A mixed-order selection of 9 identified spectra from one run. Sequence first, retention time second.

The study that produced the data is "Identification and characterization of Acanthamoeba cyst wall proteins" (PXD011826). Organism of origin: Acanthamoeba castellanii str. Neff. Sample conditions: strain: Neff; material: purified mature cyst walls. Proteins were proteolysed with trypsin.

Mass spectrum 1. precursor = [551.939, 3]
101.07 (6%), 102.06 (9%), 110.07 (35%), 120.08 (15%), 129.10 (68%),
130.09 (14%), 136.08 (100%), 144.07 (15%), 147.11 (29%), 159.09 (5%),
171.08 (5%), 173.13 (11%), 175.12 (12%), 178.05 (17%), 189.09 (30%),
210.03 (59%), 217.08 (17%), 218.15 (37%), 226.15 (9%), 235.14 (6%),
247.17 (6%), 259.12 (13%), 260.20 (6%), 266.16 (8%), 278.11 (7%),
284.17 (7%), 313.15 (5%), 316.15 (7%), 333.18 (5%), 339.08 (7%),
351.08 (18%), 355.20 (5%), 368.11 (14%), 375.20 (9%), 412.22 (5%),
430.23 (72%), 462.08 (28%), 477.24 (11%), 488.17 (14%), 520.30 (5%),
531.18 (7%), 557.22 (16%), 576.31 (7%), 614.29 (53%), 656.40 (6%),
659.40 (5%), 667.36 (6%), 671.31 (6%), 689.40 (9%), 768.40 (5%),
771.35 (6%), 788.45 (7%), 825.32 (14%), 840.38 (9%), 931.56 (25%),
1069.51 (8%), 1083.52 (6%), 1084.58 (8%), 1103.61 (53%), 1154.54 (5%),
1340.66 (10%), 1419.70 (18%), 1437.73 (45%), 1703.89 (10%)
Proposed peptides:
* DTPKEWETFHVHK (almost certain)
Fragment matches: immonium E = 102.06; immonium H = 110.07; immonium F = 120.08; y1-H2O = 129.10; y1-NH3 = 130.09; y1 = 147.11; immonium W = 159.09; a2 = 189.09; b2 = 217.08; y2-H2O = 266.16; y2 = 284.17; internal PKE = 355.20; y4 = 520.30; y5 = 667.36; y6 = 768.40; y8 = 1083.52; y10 = 1340.66; y11-H2O = 1419.70; y11 = 1437.73
RT (min): 20.3

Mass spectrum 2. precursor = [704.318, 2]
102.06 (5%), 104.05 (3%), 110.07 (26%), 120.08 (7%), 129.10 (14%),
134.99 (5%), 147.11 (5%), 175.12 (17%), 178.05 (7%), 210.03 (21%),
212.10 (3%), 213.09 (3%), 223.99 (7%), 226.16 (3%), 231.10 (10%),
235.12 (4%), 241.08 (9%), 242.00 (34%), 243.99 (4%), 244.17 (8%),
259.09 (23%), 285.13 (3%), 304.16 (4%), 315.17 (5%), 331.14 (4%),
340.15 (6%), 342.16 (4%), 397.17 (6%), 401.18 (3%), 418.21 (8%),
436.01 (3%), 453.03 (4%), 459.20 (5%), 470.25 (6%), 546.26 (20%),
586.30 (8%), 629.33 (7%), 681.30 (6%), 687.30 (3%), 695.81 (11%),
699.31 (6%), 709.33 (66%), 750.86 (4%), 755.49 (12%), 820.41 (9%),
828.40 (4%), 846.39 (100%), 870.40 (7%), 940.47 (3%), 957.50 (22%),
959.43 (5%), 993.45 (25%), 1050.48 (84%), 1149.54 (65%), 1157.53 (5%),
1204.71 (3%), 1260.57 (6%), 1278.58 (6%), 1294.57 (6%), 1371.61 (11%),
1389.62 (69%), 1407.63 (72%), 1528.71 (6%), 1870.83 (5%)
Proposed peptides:
* EEVGFHYQNER (almost certain)
Fragment matches: a1 = 102.06; immonium H = 110.07; immonium F = 120.08; y1 = 175.12; a2 = 231.10; b2-H2O = 241.08; b2 = 259.09; internal FH = 285.13; y2 = 304.16; b3-H2O = 340.15; internal GFH = 342.16; b4-H2O = 397.17; y3-NH3 = 401.18; y3 = 418.21; y4 = 546.26; b6-H2O = 681.30; precursor-NH3++ = 695.81; b6 = 699.31; y5 = 709.33; y6 = 846.39; y7 = 993.45; y8 = 1050.48; y9 = 1149.54; y10-H2O = 1260.57; y10 = 1278.58; precursor = 1407.63
RT (min): 18.1

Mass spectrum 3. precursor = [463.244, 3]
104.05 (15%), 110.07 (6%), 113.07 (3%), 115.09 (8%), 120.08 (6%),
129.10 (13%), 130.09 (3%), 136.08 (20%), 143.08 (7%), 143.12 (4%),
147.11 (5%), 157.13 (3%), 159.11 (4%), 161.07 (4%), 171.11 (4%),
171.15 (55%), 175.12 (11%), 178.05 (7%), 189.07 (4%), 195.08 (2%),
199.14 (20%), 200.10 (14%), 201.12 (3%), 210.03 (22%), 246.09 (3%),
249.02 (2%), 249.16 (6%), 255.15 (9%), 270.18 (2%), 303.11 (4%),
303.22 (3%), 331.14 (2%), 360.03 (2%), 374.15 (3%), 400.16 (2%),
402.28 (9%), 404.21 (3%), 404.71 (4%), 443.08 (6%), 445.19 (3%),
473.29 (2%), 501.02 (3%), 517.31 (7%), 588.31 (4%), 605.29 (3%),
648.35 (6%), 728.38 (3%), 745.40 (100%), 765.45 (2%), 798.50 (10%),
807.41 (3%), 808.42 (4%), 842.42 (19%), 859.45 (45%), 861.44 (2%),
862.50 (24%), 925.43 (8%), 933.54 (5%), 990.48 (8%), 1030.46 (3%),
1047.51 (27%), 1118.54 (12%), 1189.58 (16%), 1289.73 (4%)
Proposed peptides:
* VVAAGMNPMDVKR (almost certain)
Fragment matches: immonium M = 104.05; internal AA-CO = 115.09; internal AA = 143.08; internal VA-CO = 143.12; internal GM-CO = 161.07; internal VA = 171.11; a2 = 171.15; y1 = 175.12; internal GM = 189.07; b2 = 199.14; internal AAG = 200.10; internal MN = 246.09; b3 = 270.18; internal GMN = 303.11; y2 = 303.22; internal AAGM = 331.14; internal AGMN = 374.15; internal GMNP = 400.16; y3 = 402.28; y4 = 517.31; y5 = 648.35; y6-NH3 = 728.38; y6 = 745.40; y7-NH3 = 842.42; y7 = 859.45; y8 = 990.48; y9 = 1047.51; y10 = 1118.54; y11 = 1189.58
RT (min): 20.8

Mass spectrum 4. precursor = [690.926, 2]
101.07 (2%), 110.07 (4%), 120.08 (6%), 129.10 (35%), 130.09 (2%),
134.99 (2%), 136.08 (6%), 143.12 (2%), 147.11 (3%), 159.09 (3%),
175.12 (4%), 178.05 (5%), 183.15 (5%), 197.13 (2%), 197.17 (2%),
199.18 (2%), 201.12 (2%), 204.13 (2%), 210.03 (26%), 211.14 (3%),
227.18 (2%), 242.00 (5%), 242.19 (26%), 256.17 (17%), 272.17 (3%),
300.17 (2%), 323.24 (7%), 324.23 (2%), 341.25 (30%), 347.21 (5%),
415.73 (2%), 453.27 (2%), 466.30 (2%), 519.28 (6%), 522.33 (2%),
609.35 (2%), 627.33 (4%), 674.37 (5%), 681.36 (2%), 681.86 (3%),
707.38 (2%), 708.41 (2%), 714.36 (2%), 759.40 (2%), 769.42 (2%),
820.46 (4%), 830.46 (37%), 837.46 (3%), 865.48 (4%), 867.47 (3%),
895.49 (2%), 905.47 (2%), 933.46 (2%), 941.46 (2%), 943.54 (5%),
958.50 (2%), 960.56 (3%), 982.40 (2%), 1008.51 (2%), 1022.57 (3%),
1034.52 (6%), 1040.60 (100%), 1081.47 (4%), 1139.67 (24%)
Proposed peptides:
* LKVPLPTISVEGK (almost certain)
Fragment matches: y1-H2O = 129.10; y1-NH3 = 130.09; y1 = 147.11; internal PL-CO = 183.15; internal VP = 197.13; internal IS = 201.12; y2 = 204.13; internal PL = 211.14; b2 = 242.19; b3-H2O = 323.24; b3-NH3 = 324.23; b3 = 341.25; y8++ = 415.73; b9-H2O++ = 466.30; y5 = 519.28; internal PLPTI = 522.33; internal PTISVE = 627.33; y8 = 830.46; y9 = 943.54; y10 = 1040.60; y11 = 1139.67
RT (min): 28.3

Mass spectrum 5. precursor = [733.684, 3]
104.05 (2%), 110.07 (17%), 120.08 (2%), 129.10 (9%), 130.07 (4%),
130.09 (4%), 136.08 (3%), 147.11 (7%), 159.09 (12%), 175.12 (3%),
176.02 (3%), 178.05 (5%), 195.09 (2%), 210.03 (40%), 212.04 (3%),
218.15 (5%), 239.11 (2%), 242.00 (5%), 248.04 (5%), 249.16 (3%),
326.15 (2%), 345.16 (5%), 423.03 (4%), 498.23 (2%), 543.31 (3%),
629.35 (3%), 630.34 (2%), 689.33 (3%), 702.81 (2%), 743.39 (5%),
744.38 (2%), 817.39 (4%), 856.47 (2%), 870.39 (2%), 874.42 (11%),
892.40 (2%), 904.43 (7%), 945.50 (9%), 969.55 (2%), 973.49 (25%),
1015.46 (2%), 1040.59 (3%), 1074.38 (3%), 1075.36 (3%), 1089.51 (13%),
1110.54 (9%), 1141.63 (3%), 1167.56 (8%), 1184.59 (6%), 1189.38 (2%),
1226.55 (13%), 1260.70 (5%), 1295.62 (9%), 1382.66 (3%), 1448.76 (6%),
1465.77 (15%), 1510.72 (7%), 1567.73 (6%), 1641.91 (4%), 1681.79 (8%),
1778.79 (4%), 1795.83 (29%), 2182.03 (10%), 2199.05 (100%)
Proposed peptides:
* IFRPDNMVHGQSGAGNNWAK (highly likely)
Fragment matches: immonium M = 104.05; immonium H = 110.07; immonium F = 120.08; y1-H2O = 129.10; y1-NH3 = 130.09; y1 = 147.11; immonium W = 159.09; internal HG = 195.09; y2 = 218.15; b5 = 629.35; y6 = 689.33; b6 = 743.39; y8 = 817.39; b7 = 874.42; y9 = 904.43; a8 = 945.50; b8 = 973.49; y10-NH3 = 1015.46; y11 = 1089.51; b9 = 1110.54; b10 = 1167.56; y12 = 1226.55; b11 = 1295.62; b12 = 1382.66; b14 = 1510.72; b15 = 1567.73; b16 = 1681.79; b17-NH3 = 1778.79; b17 = 1795.83; precursor = 2199.05
RT (min): 21.8

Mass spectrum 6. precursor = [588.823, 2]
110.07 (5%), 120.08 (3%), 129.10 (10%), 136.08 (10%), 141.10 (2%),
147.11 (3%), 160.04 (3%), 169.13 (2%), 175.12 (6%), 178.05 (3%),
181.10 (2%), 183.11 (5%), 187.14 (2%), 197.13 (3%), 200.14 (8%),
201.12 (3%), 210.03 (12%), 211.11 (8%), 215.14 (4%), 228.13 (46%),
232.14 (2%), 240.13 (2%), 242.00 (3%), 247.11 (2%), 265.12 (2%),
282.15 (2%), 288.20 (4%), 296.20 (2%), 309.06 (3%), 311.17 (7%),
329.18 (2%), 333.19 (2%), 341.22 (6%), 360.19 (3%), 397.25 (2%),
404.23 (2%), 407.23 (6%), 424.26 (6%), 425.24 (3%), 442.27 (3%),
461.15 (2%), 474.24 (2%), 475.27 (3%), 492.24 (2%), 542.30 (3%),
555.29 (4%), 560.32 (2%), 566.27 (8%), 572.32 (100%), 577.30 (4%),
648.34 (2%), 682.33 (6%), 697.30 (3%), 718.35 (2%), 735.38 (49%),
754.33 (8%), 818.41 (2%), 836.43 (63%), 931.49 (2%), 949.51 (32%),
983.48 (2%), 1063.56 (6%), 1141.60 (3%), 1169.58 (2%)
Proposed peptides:
* LNLTYPAATGR (almost certain)
Fragment matches: immonium Y = 136.08; y1 = 175.12; internal LT-CO = 187.14; internal LT-H2O = 197.13; a2 = 200.14; b2-NH3 = 211.11; internal LT = 215.14; b2 = 228.13; y2 = 232.14; internal PAA = 240.13; internal TY-H2O = 247.11; internal TY = 265.12; internal NLT-H2O = 311.17; internal NLT = 329.18; y3 = 333.19; b3 = 341.22; y4 = 404.23; b4-H2O = 424.26; b4-NH3 = 425.24; b4 = 442.27; y5 = 475.27; internal NLTY = 492.24; y6-NH3 = 555.29; y6 = 572.32; y7-NH3 = 718.35; y7 = 735.38; y8-H2O = 818.41; y8 = 836.43; y9-H2O = 931.49; y9 = 949.51; y10 = 1063.56
RT (min): 23.5

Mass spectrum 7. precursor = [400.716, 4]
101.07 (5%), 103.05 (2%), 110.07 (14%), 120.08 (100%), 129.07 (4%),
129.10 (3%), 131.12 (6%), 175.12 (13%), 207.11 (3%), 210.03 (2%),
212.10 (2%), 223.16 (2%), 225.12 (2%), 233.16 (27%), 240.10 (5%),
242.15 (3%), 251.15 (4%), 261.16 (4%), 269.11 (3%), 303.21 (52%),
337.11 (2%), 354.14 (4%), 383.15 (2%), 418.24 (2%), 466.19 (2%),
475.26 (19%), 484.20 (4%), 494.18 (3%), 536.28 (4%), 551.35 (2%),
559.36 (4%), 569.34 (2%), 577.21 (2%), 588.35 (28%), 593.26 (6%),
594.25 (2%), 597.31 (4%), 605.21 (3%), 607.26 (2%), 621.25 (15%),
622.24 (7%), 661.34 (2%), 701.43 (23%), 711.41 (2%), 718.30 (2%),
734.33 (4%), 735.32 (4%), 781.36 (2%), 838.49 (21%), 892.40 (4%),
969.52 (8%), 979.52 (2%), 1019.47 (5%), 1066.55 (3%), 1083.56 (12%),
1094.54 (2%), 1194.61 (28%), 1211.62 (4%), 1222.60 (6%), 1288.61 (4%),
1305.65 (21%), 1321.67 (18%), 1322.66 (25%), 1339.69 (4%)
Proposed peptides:
* FLQQNMHLLGDKR (almost certain)
Fragment matches: immonium Q = 101.07; immonium H = 110.07; immonium F = 120.08; y1 = 175.12; internal HL-CO = 223.16; a2 = 233.16; internal LQ = 242.15; internal HL = 251.15; b2 = 261.16; internal MH = 269.11; y2 = 303.21; internal NMH = 383.15; y3 = 418.24; y4 = 475.26; y5 = 588.35; y10-H2O++ = 597.31; y11-H2O++ = 661.34; y6 = 701.43; y7 = 838.49; y9-NH3 = 1066.55; y10-NH3 = 1194.61; y11-H2O = 1321.67; y11-NH3 = 1322.66; y11 = 1339.69
RT (min): 22.5

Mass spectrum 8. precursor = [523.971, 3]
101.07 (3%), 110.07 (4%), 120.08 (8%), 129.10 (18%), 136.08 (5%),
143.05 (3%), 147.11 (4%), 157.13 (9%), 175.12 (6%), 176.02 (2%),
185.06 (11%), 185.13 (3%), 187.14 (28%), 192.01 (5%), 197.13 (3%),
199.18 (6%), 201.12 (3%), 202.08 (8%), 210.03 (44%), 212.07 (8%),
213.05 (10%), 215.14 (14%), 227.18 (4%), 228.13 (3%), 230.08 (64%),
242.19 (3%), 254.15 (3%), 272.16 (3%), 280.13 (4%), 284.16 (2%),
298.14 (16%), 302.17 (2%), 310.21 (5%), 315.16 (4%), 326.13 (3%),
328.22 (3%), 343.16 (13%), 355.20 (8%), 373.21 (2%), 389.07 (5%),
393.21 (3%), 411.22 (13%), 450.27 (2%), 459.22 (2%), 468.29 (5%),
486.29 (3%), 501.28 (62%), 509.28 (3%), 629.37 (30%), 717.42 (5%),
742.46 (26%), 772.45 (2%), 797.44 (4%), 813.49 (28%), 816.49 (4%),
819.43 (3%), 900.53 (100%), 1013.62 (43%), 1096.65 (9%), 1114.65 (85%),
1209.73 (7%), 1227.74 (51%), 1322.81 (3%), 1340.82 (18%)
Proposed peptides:
* DNLLTLSALKPQTR (almost certain)
Fragment matches: immonium Q = 101.07; internal AL-CO = 157.13; y1 = 175.12; internal AL = 185.13; internal LT-CO = 187.14; internal LT-H2O = 197.13; internal LL-CO = 199.18; internal LS = 201.12; a2 = 202.08; b2-H2O = 212.07; b2-NH3 = 213.05; internal LT = 215.14; internal LL = 227.18; internal NL = 228.13; b2 = 230.08; internal LK = 242.19; internal LSA-H2O = 254.15; internal LSA = 272.16; internal TLS-H2O = 284.16; internal TLS = 302.17; internal LLT-H2O = 310.21; b3-NH3 = 326.13; internal LLT = 328.22; b3 = 343.16; internal TLSA = 373.21; y4 = 501.28; y5 = 629.37; y6 = 742.46; y7 = 813.49; y8 = 900.53; y9 = 1013.62; y10-H2O = 1096.65; y10 = 1114.65; y11-H2O = 1209.73; y11 = 1227.74; y12-H2O = 1322.81; y12 = 1340.82
RT (min): 29.1

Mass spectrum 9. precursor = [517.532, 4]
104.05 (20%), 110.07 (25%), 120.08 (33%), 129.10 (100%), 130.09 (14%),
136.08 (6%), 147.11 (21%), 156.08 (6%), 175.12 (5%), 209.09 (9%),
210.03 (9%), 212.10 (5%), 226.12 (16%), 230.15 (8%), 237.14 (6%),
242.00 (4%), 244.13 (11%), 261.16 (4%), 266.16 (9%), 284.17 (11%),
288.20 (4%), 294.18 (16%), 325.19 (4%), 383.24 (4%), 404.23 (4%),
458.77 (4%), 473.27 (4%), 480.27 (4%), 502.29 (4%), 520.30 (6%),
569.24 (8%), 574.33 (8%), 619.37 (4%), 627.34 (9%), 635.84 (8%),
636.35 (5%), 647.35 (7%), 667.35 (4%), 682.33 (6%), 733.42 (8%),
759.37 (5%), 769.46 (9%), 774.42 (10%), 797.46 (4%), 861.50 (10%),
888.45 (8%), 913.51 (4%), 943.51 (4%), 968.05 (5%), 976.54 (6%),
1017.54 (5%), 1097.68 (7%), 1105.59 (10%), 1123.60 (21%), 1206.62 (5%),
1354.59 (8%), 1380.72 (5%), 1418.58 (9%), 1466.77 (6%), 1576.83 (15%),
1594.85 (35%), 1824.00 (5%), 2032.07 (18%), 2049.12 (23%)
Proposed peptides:
* DKTKPNLFFDKNVHVHK (almost certain)
Fragment matches: immonium H = 110.07; immonium F = 120.08; y1-H2O = 129.10; y1-NH3 = 130.09; y1 = 147.11; internal PN = 212.10; b2-H2O = 226.12; internal KT = 230.15; internal VH = 237.14; b2 = 244.13; y2-H2O = 266.16; y2 = 284.17; internal PNL = 325.19; y3 = 383.24; b4 = 473.27; y4-H2O = 502.29; y4 = 520.30; y5 = 619.37; y10++ = 635.84; b6-NH3 = 667.35; y6 = 733.42; a7 = 769.46; b13++ = 774.42; b7 = 797.46; y7 = 861.50; y16-NH3++ = 968.05; y8 = 976.54; y9-H2O = 1105.59; y9 = 1123.60; b10 = 1206.62; y13-H2O = 1576.83; y13 = 1594.85; y15 = 1824.00
RT (min): 18.6